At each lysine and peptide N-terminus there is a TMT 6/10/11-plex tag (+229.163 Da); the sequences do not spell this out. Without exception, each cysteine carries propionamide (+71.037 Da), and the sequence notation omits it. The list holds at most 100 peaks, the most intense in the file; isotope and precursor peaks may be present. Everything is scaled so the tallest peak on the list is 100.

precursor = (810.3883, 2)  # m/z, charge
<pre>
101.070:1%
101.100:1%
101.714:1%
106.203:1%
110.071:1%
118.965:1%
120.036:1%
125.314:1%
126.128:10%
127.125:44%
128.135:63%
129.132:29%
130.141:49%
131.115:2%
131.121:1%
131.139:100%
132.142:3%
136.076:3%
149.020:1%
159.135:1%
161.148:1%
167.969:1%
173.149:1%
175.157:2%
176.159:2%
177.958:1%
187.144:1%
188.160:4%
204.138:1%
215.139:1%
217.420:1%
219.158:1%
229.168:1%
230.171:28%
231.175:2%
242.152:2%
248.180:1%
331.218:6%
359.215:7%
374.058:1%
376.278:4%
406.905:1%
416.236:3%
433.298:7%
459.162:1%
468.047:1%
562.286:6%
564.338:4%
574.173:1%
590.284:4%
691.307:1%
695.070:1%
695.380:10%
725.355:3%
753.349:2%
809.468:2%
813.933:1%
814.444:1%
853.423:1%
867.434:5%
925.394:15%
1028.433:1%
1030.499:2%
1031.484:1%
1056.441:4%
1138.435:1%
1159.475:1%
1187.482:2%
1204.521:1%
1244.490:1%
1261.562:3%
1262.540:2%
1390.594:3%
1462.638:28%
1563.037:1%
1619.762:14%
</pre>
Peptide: EGCYGDMMGK (prob. 99%)
Modifications: only the fixed ones | Monoisotopic mass: 1618.7559 Da | Mass error: +3.8 ppm | Matched intensity: 86% | Cleavages seen: 8 of 9 | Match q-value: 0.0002 | From protein: Versican core protein (Vcan, Q62059) | Neutral mass: 1618.762 Da | Order not shown by the fragments: G5-D6
Matched peaks:
m/z 126.128: reporter ion
m/z 127.125: reporter ion
m/z 128.135: reporter ion
m/z 129.132: reporter ion
m/z 130.141: reporter ion
m/z 131.139: reporter ion
m/z 132.142: reporter ion iso1
m/z 136.076: immonium Y
m/z 230.171: whole tag
m/z 231.175: whole tag iso1
m/z 331.218: a1
m/z 359.215: b1
m/z 376.278: y1
m/z 416.236: b2
m/z 433.298: y2
m/z 562.286: a3
m/z 564.338: y3
m/z 590.284: b3
m/z 695.380: y4
m/z 725.355: a4
m/z 753.349: b4
m/z 867.434: y6
m/z 925.394: b6
m/z 1030.499: y7
m/z 1056.441: b7
m/z 1187.482: b8
m/z 1244.490: b9
m/z 1261.562: y9
m/z 1619.762: precursor

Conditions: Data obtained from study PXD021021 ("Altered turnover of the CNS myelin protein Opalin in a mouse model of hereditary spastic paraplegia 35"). The analysed material came from Mus musculus. Sample conditions: material: brain myelin; mixed conditions: wild type and FA2H knockout at 6, 13 and 17 months. Peptides were generated by digestion with trypsin. Data acquired on LTQ Orbitrap Velos. The software merged each recognised isotope cluster into one peak at charge 1.